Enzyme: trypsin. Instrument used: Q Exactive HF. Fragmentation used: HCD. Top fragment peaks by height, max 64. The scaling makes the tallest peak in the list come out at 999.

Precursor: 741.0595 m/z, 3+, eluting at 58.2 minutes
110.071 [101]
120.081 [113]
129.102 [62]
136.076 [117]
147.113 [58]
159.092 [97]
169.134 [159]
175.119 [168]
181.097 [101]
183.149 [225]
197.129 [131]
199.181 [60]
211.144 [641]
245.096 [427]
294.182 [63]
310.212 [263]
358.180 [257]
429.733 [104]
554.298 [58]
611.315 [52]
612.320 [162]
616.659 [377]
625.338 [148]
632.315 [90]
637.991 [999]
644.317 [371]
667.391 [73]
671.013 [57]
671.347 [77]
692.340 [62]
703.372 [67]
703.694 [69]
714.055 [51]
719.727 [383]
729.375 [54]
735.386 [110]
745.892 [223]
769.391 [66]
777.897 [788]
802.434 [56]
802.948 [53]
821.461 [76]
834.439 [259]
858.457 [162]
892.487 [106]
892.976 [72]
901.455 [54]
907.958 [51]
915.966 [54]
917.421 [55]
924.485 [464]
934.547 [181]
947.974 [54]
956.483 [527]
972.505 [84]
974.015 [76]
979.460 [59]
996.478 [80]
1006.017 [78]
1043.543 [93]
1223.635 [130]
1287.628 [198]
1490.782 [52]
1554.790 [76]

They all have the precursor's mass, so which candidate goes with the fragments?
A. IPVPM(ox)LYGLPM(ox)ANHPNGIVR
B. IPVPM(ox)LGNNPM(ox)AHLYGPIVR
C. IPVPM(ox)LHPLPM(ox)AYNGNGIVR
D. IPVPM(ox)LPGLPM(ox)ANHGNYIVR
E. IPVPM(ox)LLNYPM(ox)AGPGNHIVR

D. Matches (b and y ions) = 12 for A, 11 for B, 11 for C, 20 for D and 11 for E.

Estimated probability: 99%
Peak identities:
m/z 175.119: y1
m/z 858.457: y7
m/z 429.733: y7++
m/z 972.505: y8
m/z 1043.543: y9
m/z 1287.628: y11
m/z 644.317: y11++
m/z 729.375: y13++
m/z 1554.790: y14
m/z 777.897: y14++
m/z 834.439: y15++
m/z 907.958: y16++
m/z 956.483: y17++
m/z 637.991: y17+++
m/z 1006.017: y18++
m/z 671.013: y18+++
m/z 211.144: b2
m/z 310.212: b3
m/z 554.298: b5
m/z 667.391: b6
m/z 821.461: b8
m/z 934.547: b9
m/z 1223.635: y11-CH4SO
m/z 612.320: y11-CH4SO++
m/z 692.340: y12-NH3++
m/z 1490.782: y14-CH4SO
m/z 769.391: y14-NH3++
m/z 924.485: y17-CH4SO++
m/z 947.974: y17-NH3++
m/z 974.015: y18-CH4SO++
m/z 183.149: a2
m/z 719.727: parent-CH4SO+++
m/z 735.386: parent-NH3+++
m/z 169.134: int. PV-CO
m/z 197.129: int. PV
m/z 245.096: int. PM(ox)
m/z 294.182: int. PVP
m/z 358.180: int. PM(ox)L
m/z 625.338: int. PM(ox)LPGL
m/z 110.071: immonium H
m/z 136.076: immonium Y
m/z 671.347: y18+++ 13C